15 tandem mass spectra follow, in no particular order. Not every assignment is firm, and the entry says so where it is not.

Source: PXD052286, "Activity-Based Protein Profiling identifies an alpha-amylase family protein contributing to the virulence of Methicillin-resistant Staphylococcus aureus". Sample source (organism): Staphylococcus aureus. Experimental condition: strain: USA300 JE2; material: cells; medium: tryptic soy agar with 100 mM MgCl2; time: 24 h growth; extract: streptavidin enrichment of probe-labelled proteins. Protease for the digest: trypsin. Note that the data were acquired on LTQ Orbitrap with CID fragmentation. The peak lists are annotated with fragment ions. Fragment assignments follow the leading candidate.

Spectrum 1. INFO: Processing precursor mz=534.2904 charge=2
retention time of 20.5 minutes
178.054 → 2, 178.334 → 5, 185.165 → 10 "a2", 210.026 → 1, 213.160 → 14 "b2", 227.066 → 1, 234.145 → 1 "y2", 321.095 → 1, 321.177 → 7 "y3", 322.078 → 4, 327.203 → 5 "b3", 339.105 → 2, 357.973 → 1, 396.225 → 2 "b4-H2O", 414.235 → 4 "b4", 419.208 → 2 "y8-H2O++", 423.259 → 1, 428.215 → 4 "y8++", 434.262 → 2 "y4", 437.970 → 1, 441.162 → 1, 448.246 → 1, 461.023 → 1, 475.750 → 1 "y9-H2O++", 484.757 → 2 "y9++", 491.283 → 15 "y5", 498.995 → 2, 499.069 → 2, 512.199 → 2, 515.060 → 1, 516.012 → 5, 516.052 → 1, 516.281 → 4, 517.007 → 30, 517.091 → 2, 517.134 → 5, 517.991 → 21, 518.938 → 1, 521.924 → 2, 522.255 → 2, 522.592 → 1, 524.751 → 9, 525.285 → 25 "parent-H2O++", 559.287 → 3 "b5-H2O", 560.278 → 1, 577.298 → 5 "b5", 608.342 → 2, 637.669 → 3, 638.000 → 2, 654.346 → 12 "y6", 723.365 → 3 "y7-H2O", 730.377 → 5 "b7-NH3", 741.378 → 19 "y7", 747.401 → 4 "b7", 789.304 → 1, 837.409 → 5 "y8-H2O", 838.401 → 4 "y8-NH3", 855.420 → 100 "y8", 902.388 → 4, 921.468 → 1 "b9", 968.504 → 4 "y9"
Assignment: VLNSYGLSSK
Reliability: secure, 99%

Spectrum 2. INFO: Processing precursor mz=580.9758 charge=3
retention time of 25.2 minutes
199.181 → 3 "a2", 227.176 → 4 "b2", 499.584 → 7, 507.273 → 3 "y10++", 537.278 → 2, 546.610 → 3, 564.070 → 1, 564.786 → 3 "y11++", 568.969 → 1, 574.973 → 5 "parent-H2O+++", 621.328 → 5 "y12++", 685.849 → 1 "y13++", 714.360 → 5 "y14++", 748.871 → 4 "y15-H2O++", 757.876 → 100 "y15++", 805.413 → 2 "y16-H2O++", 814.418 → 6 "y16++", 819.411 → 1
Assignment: ILSGELDSQTGHVSLGK
Reliability: probable, 90%

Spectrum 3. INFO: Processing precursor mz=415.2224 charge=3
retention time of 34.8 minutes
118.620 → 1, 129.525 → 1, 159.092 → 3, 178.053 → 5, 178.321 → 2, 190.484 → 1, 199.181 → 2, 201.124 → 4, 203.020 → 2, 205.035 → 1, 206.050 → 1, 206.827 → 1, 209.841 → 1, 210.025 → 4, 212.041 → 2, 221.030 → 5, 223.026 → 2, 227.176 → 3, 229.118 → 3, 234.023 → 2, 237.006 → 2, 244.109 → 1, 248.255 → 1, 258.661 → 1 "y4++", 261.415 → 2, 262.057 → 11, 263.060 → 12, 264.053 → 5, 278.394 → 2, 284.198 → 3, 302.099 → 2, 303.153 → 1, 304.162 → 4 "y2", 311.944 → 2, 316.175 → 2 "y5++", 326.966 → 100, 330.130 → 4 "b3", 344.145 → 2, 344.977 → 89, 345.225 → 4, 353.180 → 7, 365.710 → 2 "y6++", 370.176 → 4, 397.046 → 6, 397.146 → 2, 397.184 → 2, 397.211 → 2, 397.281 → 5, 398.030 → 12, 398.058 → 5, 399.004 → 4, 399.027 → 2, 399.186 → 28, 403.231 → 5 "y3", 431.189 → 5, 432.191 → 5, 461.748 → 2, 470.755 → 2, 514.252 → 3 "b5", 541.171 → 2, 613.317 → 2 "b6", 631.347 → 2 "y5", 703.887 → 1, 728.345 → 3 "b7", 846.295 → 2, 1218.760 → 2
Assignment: VDDIAVDLVER
Reliability: probable, 90%

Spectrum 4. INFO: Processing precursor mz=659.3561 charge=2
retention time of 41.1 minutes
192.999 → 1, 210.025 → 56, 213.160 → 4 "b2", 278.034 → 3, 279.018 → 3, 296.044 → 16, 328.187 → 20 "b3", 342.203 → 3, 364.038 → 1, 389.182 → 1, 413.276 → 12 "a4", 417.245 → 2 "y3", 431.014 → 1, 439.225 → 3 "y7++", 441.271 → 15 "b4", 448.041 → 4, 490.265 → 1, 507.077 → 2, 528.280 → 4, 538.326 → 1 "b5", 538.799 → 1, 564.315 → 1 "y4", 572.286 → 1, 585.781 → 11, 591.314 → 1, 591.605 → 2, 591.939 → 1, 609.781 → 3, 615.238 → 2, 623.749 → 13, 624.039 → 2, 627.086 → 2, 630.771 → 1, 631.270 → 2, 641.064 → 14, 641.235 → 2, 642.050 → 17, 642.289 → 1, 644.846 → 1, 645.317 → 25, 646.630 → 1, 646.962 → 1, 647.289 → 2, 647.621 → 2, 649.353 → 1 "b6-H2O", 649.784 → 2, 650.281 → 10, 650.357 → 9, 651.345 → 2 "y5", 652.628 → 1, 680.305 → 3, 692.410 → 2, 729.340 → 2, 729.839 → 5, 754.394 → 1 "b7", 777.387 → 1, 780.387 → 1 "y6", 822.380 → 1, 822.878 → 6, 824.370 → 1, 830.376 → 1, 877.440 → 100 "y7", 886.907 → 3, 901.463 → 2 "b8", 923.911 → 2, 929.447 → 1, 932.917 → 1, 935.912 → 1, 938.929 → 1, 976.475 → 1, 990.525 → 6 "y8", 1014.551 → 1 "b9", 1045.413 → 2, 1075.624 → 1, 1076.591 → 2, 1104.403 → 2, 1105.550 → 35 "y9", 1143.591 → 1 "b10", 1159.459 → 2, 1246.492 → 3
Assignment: LVDLPESFLER
Reliability: secure, 99%

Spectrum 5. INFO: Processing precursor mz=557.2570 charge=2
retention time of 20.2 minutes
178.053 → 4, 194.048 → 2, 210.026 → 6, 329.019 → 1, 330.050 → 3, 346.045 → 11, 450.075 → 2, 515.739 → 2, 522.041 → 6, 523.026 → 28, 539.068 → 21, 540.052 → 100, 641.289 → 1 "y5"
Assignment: ETIEDYTSR
Reliability: uncertain, 60%

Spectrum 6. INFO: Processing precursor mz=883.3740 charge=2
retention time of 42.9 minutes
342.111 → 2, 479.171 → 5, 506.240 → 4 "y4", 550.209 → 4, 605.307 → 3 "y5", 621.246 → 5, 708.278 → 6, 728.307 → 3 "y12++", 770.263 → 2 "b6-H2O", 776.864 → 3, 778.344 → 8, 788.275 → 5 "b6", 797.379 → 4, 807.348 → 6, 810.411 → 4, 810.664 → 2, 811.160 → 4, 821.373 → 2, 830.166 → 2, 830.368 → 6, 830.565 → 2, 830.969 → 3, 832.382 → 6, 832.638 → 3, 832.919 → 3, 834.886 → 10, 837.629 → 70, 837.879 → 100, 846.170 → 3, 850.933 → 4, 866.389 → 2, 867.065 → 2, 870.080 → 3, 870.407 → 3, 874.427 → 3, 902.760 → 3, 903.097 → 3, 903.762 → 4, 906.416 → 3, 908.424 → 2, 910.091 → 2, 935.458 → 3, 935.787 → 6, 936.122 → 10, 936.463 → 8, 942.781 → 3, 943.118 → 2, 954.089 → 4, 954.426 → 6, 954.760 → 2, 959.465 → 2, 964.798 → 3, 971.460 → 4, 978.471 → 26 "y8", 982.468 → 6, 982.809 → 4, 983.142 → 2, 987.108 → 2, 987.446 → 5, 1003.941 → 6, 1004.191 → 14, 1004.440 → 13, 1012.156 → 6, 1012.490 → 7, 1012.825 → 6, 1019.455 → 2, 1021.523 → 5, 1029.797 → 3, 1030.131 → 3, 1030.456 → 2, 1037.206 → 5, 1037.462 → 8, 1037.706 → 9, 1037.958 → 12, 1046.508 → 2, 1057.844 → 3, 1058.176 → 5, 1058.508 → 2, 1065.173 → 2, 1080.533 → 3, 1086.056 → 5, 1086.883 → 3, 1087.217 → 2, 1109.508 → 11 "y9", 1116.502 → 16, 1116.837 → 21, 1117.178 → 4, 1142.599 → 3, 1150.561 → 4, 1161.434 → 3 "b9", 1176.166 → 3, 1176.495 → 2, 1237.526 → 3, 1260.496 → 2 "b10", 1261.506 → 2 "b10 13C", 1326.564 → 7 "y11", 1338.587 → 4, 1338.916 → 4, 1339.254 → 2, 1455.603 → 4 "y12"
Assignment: YFEGC[Carbamidomethyl]MPFEVMAER
Reliability: probable, 90%

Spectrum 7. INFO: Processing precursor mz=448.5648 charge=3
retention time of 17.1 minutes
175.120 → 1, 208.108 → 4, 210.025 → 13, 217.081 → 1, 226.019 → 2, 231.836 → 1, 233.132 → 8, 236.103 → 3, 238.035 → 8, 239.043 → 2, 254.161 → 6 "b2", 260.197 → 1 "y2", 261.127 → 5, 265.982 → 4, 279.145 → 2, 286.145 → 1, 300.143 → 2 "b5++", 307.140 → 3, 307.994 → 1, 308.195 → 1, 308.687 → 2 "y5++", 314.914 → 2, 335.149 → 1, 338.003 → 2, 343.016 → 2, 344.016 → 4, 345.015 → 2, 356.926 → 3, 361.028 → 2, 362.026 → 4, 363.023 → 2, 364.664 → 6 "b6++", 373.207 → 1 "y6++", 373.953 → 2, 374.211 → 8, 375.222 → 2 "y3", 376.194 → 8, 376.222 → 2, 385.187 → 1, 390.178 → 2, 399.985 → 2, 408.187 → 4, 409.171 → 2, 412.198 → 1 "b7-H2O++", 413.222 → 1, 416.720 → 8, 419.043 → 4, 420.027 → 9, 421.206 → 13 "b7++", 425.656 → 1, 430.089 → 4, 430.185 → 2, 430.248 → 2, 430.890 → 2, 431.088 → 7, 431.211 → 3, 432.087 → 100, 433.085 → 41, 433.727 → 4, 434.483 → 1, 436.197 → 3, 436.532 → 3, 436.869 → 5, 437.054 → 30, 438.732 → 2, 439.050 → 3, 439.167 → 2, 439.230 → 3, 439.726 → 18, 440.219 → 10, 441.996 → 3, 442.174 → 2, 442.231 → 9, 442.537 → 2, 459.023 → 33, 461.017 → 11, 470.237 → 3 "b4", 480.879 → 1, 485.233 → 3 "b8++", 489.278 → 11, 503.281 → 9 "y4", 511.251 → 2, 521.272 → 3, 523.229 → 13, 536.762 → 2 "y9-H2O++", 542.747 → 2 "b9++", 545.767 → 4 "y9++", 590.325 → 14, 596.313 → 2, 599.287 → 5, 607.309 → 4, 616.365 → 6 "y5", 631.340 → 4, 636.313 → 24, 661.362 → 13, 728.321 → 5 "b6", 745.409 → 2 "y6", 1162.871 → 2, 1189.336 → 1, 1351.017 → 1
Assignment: RPSEEELQDLK
Reliability: probable, 90%

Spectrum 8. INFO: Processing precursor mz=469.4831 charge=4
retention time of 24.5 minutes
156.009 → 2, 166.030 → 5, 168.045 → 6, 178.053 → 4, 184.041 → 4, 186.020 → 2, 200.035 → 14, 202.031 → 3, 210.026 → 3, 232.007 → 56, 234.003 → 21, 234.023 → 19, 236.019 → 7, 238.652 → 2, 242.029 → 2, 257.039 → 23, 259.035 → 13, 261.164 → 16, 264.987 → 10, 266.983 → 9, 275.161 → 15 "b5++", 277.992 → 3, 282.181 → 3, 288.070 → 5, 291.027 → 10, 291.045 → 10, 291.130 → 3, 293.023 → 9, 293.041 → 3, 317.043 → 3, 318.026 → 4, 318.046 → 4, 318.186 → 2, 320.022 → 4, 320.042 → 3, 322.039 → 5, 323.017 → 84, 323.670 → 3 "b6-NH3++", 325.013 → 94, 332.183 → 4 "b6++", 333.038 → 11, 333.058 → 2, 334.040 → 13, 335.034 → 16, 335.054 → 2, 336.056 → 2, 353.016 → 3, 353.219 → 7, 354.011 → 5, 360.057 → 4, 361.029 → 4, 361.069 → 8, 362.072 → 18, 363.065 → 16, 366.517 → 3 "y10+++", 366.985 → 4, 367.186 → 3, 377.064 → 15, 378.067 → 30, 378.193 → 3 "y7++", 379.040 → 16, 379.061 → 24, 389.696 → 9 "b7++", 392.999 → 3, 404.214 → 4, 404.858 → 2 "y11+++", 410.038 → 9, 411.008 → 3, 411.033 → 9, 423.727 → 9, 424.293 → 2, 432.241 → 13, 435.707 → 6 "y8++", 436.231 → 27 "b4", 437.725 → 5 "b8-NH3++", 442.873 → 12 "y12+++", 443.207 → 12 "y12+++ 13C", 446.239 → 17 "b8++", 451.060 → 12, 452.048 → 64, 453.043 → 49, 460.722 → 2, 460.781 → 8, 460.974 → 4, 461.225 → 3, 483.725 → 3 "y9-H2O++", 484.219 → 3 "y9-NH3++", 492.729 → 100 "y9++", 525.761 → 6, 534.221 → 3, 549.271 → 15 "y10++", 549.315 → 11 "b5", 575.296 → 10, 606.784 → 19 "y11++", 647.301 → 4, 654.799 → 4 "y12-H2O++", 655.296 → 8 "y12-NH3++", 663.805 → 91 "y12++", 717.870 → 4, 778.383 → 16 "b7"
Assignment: AHNIINDINDIDGTGHR
Reliability: probable, 90%

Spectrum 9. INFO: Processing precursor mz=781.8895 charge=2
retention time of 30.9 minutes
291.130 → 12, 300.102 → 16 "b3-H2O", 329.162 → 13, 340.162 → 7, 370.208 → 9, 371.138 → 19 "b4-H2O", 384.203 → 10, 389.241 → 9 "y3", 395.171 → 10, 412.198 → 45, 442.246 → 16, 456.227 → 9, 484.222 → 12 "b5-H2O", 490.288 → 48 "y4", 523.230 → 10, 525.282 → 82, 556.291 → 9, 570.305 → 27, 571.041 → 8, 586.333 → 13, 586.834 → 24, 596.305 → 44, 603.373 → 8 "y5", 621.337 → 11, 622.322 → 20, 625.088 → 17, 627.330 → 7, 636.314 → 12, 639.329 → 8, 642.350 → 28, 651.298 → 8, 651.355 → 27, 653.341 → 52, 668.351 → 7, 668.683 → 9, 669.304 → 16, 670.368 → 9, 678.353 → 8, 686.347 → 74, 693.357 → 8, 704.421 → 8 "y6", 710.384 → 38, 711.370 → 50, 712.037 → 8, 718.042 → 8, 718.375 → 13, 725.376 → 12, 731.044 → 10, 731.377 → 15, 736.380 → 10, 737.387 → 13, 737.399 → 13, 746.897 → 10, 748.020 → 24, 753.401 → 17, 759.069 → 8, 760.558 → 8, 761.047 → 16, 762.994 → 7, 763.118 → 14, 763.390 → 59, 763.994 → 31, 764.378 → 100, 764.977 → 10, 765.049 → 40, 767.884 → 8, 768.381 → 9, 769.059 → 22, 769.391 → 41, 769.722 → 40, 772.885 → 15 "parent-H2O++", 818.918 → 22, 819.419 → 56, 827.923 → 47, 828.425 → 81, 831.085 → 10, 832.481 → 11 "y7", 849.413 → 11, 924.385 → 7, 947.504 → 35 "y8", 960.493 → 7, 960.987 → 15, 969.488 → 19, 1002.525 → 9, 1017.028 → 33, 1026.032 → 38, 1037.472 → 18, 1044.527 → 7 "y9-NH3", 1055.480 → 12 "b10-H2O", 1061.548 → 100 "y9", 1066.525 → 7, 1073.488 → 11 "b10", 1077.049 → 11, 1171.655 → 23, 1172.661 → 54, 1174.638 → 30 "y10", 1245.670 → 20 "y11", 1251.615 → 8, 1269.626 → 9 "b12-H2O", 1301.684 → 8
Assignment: EGMALNDQTITIEK
Reliability: secure, 99%

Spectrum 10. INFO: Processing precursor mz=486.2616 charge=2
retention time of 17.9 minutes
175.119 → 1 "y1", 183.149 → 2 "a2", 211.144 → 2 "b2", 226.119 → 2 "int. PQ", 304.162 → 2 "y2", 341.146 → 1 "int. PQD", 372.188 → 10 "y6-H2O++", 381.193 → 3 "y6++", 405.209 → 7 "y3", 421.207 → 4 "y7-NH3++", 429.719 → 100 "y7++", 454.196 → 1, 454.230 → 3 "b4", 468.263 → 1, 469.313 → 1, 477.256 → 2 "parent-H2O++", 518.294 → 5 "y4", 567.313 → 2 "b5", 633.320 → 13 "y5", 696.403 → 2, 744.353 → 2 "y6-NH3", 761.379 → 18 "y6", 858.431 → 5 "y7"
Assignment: LPQDITER
Reliability: secure, 99%

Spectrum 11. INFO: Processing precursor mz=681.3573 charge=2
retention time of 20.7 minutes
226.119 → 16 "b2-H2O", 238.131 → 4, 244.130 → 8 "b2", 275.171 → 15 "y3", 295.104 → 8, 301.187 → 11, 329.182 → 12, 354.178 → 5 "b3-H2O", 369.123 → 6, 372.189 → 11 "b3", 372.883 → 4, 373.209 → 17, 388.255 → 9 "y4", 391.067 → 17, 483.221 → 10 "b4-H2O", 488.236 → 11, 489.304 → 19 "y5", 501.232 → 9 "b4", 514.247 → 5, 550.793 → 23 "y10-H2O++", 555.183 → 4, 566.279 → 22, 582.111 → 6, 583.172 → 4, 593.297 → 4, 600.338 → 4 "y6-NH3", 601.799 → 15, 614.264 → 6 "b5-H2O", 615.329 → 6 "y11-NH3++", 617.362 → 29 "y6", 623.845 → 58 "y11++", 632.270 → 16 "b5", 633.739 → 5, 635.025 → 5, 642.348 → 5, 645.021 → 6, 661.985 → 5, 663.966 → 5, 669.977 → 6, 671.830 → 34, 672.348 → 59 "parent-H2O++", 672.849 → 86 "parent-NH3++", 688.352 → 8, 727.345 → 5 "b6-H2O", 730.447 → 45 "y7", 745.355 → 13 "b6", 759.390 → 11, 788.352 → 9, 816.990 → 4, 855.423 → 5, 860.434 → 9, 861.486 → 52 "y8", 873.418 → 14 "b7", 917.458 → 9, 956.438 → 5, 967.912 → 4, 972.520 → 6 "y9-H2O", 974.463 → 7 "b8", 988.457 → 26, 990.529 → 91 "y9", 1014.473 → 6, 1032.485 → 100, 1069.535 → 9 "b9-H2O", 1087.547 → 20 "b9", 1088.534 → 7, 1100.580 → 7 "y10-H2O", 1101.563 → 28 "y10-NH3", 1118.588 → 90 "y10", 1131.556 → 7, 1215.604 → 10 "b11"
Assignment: DKQEMLQTIGAK
Reliability: secure, 99%

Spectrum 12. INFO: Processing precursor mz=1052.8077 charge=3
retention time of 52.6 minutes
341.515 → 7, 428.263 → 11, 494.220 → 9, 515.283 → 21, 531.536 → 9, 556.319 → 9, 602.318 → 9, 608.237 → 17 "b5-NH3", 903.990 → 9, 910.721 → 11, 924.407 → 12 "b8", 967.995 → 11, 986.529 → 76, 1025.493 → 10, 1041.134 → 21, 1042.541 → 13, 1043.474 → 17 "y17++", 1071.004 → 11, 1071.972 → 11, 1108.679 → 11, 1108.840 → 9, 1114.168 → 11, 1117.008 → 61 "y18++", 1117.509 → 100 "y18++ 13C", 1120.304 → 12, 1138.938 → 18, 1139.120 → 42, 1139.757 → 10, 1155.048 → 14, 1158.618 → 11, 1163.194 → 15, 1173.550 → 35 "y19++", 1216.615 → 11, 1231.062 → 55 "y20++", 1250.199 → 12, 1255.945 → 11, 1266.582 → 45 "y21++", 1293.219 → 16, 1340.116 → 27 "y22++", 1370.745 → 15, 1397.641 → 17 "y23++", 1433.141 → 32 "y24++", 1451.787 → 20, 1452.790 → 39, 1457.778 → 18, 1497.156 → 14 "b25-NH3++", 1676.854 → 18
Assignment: QYADFADIFC[Carbamidomethyl]ETGVFTIEQSQHYMQK
Reliability: probable, 90%

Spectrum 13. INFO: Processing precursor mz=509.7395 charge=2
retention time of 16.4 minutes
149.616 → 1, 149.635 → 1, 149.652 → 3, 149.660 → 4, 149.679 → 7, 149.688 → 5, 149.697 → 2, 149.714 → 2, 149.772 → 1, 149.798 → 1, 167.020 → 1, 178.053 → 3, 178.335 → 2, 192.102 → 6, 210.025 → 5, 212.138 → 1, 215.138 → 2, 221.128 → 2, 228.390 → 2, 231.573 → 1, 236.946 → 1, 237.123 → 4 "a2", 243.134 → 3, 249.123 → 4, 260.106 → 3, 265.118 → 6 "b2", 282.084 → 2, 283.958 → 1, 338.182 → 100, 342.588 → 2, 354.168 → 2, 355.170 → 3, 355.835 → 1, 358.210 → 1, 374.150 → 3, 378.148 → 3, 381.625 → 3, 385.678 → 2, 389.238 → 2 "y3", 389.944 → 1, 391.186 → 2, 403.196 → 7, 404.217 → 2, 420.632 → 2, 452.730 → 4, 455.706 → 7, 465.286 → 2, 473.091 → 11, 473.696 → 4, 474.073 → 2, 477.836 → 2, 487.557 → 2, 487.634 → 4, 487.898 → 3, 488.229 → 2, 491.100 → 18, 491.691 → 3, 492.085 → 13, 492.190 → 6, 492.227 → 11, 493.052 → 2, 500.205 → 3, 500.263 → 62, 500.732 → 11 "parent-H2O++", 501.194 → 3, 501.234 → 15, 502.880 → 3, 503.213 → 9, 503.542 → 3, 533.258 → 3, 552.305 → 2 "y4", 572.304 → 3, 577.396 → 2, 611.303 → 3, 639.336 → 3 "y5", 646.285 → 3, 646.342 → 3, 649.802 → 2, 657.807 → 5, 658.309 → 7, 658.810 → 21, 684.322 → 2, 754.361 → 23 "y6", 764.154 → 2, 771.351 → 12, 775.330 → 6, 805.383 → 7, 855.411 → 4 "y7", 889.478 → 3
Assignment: YTDSYIEK
Reliability: probable, 90%

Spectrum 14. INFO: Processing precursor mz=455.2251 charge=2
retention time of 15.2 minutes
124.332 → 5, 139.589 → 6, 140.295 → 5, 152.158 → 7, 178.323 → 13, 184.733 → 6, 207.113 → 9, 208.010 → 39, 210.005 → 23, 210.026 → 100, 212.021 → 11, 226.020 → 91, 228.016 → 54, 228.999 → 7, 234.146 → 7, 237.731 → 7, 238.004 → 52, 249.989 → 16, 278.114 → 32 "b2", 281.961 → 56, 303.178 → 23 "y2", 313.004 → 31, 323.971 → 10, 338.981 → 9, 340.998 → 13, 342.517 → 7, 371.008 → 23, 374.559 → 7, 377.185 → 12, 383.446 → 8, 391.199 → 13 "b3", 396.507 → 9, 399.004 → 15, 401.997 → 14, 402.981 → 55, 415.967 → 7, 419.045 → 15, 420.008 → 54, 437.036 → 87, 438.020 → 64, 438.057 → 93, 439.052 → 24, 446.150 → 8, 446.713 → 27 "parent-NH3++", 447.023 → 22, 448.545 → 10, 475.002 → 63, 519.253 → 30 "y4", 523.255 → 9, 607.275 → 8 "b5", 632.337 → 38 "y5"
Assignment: YNITDQR
Reliability: favoured, 70%

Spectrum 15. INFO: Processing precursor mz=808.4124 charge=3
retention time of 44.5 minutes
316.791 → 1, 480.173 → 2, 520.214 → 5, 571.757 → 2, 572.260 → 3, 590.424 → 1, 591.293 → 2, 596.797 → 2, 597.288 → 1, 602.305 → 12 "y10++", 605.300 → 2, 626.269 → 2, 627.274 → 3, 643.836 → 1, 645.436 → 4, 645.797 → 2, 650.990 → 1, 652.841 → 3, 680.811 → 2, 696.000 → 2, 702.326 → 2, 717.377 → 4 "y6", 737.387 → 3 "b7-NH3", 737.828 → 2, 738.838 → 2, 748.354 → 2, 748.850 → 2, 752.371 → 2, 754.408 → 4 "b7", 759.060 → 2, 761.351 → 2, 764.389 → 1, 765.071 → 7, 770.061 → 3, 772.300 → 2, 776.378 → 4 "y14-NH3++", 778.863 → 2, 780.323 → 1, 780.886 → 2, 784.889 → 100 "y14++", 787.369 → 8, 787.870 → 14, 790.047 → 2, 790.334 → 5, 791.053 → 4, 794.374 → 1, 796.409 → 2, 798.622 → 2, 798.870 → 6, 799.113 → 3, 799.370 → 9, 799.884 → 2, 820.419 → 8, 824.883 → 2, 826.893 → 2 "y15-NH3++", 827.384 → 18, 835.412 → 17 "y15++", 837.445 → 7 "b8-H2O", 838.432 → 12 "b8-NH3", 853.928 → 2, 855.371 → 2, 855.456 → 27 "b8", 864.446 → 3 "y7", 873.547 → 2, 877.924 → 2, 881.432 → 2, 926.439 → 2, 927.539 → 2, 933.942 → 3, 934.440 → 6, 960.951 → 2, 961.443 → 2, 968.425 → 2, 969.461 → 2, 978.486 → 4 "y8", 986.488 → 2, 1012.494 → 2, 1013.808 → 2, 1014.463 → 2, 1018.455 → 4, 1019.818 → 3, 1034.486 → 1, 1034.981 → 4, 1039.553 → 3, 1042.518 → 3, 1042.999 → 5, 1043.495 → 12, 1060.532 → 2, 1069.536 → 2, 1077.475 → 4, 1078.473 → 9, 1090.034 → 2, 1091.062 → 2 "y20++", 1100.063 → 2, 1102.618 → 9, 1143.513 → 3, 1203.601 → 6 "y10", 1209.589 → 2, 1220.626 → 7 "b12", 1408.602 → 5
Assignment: NQLGDLLTPPGNPQNFDLNEVK
Reliability: probable, 90%